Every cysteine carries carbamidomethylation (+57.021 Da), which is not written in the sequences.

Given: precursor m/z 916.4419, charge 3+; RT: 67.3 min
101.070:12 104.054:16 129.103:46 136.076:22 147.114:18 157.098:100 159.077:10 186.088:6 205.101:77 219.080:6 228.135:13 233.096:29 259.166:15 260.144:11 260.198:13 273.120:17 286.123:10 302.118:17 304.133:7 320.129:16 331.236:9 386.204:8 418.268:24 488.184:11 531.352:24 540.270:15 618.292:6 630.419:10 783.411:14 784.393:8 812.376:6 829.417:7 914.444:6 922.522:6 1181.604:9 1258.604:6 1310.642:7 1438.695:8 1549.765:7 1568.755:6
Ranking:
1. TMSANLMTAMKEQEN[Deamidated]GSYEVLSAIK [0.95]
Chemical formula: C115H191N29O42S3
Monoisotopic mass: 2746.2864 Da
Precursor error: +6.4 ppm
Order not shown by the fragments: T1-M2, A4-L6, M7-K11, N15-S17, Y18-E19
Annotated peaks: {"imm Q": 101.070, "imm M": 104.054, "y1-H2O": 129.103, "imm Y": 136.076, "y1": 147.114, "internal SA": 159.077, "internal AN": 186.088, "a2": 205.101, "internal MS": 219.080, "internal NL": 228.135, "b2": 233.096, "internal MK": 260.144, "y2": 260.198, "internal SAN": 273.120, "internal MTA-H2O": 286.123, "b3-H2O": 302.118, "internal MTA": 304.133, "b3": 320.129, "y3": 331.236, "internal KEQ": 386.204, "y4": 418.268, "b5-NH3": 488.184, "y5": 531.352, "b6": 618.292, "y6": 630.419, "y14^2+": 784.393, "y8": 922.522, "y11": 1181.604, "y12": 1310.642, "y13": 1438.695, "y14-H2O": 1549.765}

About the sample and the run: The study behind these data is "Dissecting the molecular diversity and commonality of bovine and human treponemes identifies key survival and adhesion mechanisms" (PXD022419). The enzyme used for digestion was trypsin. Acquisition was done on Q Exactive.